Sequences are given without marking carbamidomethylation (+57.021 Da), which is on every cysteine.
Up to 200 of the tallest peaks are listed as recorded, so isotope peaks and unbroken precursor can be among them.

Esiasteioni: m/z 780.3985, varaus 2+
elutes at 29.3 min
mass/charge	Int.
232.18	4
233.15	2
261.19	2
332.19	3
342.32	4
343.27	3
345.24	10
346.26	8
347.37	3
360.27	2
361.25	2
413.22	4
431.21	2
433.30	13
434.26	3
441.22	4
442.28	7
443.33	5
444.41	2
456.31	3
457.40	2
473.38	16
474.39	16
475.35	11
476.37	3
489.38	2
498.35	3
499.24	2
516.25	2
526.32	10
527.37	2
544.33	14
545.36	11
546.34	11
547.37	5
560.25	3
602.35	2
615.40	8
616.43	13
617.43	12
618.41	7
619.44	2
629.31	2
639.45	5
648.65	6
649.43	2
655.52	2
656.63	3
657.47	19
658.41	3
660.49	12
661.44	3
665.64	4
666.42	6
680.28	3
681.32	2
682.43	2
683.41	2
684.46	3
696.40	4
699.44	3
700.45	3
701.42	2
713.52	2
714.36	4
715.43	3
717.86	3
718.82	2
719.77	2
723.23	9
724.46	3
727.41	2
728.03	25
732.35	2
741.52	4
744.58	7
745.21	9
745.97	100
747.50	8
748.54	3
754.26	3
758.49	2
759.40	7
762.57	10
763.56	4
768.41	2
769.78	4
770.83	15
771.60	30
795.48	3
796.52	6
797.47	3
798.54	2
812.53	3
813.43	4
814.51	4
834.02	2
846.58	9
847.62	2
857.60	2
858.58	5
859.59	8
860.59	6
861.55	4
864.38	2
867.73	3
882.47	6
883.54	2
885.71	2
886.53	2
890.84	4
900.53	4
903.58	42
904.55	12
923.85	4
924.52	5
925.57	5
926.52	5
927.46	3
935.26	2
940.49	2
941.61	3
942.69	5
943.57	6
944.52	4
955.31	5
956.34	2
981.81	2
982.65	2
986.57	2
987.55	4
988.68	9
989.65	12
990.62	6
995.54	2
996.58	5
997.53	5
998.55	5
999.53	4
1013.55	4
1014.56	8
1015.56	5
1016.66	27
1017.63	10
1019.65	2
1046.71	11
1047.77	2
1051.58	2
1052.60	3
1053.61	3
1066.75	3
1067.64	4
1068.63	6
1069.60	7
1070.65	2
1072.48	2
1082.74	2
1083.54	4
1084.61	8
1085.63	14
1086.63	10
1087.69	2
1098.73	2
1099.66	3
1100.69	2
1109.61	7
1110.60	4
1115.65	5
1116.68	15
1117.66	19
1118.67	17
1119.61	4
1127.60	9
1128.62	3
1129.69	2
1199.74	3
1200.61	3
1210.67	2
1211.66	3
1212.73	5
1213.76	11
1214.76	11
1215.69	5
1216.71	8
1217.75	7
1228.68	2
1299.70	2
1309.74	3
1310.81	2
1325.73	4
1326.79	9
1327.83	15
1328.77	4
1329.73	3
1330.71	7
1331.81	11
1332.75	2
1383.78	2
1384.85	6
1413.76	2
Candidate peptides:
1. EADDILGSVNITANK - very strong, 99%
Mods: none | Error: -0.9 ppm | Explained intensity: 25% | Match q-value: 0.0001 | Measured neutral mass: 1558.782 Da
Assigned peaks: y2 261.19 | y3 332.19 | b4-H2O 413.22 | b4 431.21 | y4 433.30 | y4 13C 434.26 | b5-H2O 526.32 | b5-H2O 13C 527.37 | b5 544.33 | b6-H2O 639.45 | b6 657.47 | b6 13C 658.41 | y6 660.49 | y6 13C 661.44 | b7-H2O 696.40 | b7 714.36 | y7-H2O 741.52 | precursor-H2O^2 771.60 | y8 846.58 | y8 13C 847.62 | b9-H2O 882.47 | b9-H2O 13C 883.54 | y9-NH3 886.53 | b9 900.53 | y9 903.58 | y9 13C 904.55 | b10-H2O 996.58 | b10-NH3 997.53 | b10 1014.56 | b10 13C 1015.56 | y10 1016.66 | y10 13C 1017.63 | b11-H2O 1109.61 | b11 1127.60 | b11 13C 1128.62 | b12-NH3 1211.66 | b12 1228.68 | b13 1299.70

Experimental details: The biological source of the sample is Eubacterium limosum. Sample conditions: strain: ATCC 8486; material: cells; medium: defined medium with 50 mM proline betaine; treatment: growth substrate proline betaine. Protein digestion was performed with trypsin. Data were collected on Orbitrap Fusion. Low-resolution MS/MS; allow 0.5 m/z on fragment masses.